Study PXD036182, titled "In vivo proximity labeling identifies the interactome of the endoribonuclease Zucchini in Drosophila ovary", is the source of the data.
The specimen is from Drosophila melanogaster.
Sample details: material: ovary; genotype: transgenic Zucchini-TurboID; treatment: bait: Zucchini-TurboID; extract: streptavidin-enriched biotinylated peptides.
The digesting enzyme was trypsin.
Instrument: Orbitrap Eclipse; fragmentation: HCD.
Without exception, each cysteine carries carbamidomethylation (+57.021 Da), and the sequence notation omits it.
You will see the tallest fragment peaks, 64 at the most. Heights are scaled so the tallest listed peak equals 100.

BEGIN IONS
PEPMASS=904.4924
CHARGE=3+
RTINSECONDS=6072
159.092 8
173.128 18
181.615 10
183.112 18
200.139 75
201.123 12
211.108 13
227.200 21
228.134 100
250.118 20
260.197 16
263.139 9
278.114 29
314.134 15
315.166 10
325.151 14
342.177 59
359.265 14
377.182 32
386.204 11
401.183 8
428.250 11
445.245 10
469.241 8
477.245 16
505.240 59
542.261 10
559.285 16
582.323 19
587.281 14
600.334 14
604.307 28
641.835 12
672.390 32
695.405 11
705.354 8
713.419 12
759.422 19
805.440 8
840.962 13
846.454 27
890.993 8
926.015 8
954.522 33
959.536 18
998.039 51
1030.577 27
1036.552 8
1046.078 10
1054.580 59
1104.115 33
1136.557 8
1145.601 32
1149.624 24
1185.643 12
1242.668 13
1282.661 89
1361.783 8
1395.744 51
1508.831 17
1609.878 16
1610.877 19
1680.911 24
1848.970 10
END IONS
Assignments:
mz,ion
260.197,y2 +IK
359.265,y3 +V
672.390,y6 +PTD
759.422,y7 +S
846.454,y8 +S
959.536,y9 +I
1030.577,y10 +A
1145.601,y11 +D
1282.661,y12 +H
641.835,y12++
1395.744,y13 +I
1508.831,y14 +L
1609.878,y15 +T
805.440,y15++
1680.911,y16 +A
840.962,y16++
926.015,y18++ +AV
954.522,y19++ +G
998.039,y20++ +S
1054.580,y21++ +I
1104.115,y22++ +V
1185.643,y23++ +Y
1242.668,y24++ +N
228.134,b2 +NL
342.177,b3 +N
505.240,b4 +Y
604.307,b5 +V
211.108,b2-NH3
325.151,b3-NH3
587.281,b5-NH3
1848.970,b18-NH3
200.139,a2
477.245,a4
173.128,internal IS-CO
183.112,internal IS-H2O
201.123,internal IS
250.118,internal NY-CO
263.139,internal YV
278.114,internal NY
314.134,internal PTD
315.166,internal SGAV
377.182,internal NYV
1610.877,y15 M+1
Peptide matches:
#1 NLNYVISGAVATLIHDAISSPTDVIK (prob. 0.99)
Modified residues: none
Formula: C121H199N31O39
Calculated mass: 2710.4541 Da
Error: +0.5 ppm
Intensity explained: 83%
Bond coverage: 20 of 25
From protein: Mitoferrin (mfrn, Q9VAY3)
Position in protein: 107-132
Organism: Drosophila melanogaster
Measured neutral mass: 2710.455 Da